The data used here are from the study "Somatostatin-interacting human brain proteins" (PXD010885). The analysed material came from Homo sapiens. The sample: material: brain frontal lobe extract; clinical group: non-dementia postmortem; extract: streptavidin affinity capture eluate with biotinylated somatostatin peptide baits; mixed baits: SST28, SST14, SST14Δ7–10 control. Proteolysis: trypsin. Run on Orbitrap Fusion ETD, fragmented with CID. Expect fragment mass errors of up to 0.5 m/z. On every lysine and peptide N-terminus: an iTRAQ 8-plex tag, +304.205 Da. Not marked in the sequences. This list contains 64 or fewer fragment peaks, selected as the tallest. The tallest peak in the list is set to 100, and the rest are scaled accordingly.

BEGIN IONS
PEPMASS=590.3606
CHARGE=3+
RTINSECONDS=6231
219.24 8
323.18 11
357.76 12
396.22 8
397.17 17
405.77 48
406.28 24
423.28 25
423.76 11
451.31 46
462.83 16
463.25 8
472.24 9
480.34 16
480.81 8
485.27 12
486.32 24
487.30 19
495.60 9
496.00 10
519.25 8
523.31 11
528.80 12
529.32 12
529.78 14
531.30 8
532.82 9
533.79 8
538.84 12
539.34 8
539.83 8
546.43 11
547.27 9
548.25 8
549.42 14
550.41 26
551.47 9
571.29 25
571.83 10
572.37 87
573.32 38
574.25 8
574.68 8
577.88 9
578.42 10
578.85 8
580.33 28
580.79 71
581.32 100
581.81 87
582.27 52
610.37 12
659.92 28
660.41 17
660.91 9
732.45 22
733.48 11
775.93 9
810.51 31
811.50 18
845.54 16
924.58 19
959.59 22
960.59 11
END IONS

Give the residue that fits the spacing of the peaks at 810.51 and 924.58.
For a gap of 114.07, the match is asparagine (N), with residue mass 114.04.

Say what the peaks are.
y1 +K = 451.31; y2 +V = 550.41; y4 +PY = 810.51; y4++ = 405.77; y5 +N = 924.58; y5++ = 462.83; y6++ +L = 519.25; b3 +VAA = 546.43; b5 +SV = 732.45; b6 +L = 845.54; b6++ = 423.28; b7 +N = 959.59; b7++ = 480.34; b8++ +P = 528.80; b9++ +Y = 610.37; b10++ +V = 659.92; y2 iso1 = 551.47; b5 iso1 = 733.48; y4 iso1 = 811.50; b7 iso1 = 960.59

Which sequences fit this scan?
VAASVLNPYVK (high)

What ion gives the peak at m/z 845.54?
Assignment for m/z 845.54: b6, i.e. the first 6 residues (VAASVL), charge 1+.

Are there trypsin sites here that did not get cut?
No missed sites.

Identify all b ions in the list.
b3, b5, b6, b7, b8, b9 and b10.

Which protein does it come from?
ATP synthase peripheral stalk subunit OSCP, mitochondrial (ATP5PO, P48047), residues 74 to 84.